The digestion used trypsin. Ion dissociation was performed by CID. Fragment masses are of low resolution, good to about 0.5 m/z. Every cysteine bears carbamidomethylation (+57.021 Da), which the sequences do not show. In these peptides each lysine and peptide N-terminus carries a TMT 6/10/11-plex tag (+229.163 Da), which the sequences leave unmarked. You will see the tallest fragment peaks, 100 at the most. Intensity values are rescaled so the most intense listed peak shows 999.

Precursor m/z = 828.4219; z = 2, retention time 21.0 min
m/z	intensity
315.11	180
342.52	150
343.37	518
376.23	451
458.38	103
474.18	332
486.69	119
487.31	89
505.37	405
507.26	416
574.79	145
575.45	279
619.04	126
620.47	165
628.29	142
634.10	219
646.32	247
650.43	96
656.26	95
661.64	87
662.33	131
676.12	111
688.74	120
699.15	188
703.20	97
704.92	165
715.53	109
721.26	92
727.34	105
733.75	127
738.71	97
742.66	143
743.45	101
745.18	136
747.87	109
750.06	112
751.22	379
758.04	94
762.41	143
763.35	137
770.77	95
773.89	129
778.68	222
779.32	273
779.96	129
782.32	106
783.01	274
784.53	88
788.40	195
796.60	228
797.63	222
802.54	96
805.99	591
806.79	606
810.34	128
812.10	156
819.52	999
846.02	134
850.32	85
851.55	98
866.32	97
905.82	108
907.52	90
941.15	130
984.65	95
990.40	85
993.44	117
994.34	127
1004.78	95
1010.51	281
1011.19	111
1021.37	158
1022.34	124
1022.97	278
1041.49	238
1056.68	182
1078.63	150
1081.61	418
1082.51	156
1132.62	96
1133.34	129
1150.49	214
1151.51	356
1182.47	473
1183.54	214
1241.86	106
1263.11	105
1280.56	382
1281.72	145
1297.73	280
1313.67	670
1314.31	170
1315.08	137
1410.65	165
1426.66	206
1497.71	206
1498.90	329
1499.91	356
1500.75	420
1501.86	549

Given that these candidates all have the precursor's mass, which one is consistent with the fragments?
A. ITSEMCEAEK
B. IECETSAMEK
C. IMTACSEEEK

It's C: IMTACSEEEK. Matching the b and y ions to the spectrum gives 7 for A, 6 for B and 17 for C.

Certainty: 99%
Fragment annotation: 343.37: b1 | 376.23: y1 | 474.18: b2 | 487.31: y2-H2O | 505.37: y2 | 575.45: b3 | 628.29: b4-H2O | 646.32: b4 | 788.40: b5-H2O | 819.52: p-H2O++ | 850.32: y5 | 1010.51: y6 | 1081.61: y7 | 1082.51: y7 isotope | 1151.51: b8 | 1182.47: y8 | 1183.54: y8 isotope | 1280.56: b9 | 1281.72: b9 isotope | 1313.67: y9